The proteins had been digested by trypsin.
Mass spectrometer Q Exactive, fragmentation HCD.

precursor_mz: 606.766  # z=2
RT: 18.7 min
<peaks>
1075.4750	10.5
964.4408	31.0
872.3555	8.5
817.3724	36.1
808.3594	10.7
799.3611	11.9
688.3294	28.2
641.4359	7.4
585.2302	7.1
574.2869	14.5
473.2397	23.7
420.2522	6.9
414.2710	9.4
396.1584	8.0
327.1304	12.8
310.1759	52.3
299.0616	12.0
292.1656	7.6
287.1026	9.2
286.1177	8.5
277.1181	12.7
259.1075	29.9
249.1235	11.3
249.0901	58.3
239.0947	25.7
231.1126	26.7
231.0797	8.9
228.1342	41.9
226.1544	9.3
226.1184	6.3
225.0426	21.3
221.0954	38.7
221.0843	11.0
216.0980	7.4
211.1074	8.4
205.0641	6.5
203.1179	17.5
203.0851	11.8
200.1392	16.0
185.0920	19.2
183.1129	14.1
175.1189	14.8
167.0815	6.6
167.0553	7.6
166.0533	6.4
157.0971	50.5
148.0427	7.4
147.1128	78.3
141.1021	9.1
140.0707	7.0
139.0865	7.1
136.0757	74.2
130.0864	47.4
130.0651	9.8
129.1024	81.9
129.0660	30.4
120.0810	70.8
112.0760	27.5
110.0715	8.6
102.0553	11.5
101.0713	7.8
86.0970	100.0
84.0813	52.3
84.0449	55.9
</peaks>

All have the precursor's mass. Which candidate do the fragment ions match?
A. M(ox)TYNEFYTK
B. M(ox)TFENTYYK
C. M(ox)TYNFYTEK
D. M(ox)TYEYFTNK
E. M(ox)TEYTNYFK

Select B (M(ox)TFENTYYK). Matched b and y fragment ions: 3 for A, 9 for B, 3 for C, 3 for D and 3 for E.

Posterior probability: 0.99
Ions assigned: 84.0449 (immonium E-H2O), 84.0813 (immonium K-NH3), 102.0553 (immonium E), 120.0810 (immonium F), 129.1024 (y1-H2O), 130.0864 (y1-NH3), 136.0757 (immonium Y), 147.1128 (y1), 185.0920 (b2-CH4SO), 221.0954 (a2), 231.0797 (b2-H2O), 249.0901 (b2), 292.1656 (y2-H2O), 310.1759 (y2), 396.1584 (b3), 473.2397 (y3), 574.2869 (y4), 688.3294 (y5), 799.3611 (y6-H2O), 817.3724 (y6), 964.4408 (y7)